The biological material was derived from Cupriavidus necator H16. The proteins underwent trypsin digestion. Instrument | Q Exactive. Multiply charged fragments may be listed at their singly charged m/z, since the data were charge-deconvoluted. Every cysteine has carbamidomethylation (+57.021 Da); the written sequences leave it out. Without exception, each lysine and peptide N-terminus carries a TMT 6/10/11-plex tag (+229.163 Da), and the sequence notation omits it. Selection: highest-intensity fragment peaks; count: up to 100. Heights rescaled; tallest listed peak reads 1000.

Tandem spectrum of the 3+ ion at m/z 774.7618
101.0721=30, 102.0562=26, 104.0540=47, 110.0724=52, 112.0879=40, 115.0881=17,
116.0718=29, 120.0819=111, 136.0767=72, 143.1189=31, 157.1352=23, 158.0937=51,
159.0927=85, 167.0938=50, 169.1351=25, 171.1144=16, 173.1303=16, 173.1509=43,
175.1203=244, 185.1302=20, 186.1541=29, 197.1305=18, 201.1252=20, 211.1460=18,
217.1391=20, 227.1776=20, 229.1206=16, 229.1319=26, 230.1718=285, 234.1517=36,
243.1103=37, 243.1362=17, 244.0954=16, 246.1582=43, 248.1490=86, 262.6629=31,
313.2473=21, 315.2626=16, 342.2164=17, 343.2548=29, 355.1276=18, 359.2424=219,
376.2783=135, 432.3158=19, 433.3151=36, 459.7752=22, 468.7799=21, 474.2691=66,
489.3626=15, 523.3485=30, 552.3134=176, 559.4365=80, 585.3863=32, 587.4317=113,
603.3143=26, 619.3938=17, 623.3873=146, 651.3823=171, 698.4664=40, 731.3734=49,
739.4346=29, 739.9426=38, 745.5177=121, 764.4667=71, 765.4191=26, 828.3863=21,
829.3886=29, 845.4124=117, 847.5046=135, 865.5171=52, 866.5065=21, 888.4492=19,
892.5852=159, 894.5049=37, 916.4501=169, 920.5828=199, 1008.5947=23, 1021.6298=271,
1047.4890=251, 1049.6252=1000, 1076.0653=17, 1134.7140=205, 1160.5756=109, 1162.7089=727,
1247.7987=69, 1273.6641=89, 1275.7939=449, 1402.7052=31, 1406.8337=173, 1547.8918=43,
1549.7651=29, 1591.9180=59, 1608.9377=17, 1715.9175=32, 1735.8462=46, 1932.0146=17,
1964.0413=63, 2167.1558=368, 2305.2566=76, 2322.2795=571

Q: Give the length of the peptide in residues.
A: Number of residues: 15.

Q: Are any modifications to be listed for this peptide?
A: None to report.

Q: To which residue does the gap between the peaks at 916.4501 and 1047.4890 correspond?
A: Taking the difference yields 131.0389, in agreement with methionine (M), residue mass 131.0405.

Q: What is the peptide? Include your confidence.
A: KWFELIMANQEDLAR
Confidence in the match: firm
Other possibilities: nothing close

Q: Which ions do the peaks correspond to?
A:
- b4, 1049.63
- b5, 1162.71
- parent, 2322.28
- b6, 1275.79
- cleaved tag, 230.17
- a4, 1021.63
- y9, 1047.49
- y1, 175.12
- y3, 359.24
- a5, 1134.71
- b3, 920.58
- b7, 1406.83
- y8, 916.45
- a3, 892.59
- a2, 745.52
- y7, 845.41
- b1, 587.43
- imm. F, 120.08
- y10, 1160.58
- y11, 1273.66
- imm. W, 159.09
- a1, 559.44
- a6, 1247.80
- y4, 474.27
- b12, 1964.04
- b9, 1591.92
- y1-NH3, 158.09
- y6, 731.37
- imm. M, 104.05
- y14, 1735.85
- y2, 246.16
- imm. R-NH3, 112.09
- b8++ isotope, 739.94
- internal NQ, 243.11
- y12, 1402.71
- imm. Q, 101.07
- y13, 1549.77
- b8++, 739.43
- y2-NH3, 229.13
- imm. E, 102.06
- y5, 603.31
- internal LA-CO, 157.14
- y7-NH3, 828.39
- internal LA, 185.13
- internal DL-CO, 201.13
- internal LI, 227.18
- internal EL, 243.14
- y3-NH3, 342.22
- internal DL, 229.12

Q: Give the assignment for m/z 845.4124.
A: The peak at m/z 845.4124 comes from y7, that is, the last 7 residues (NQEDLAR), charge 1+.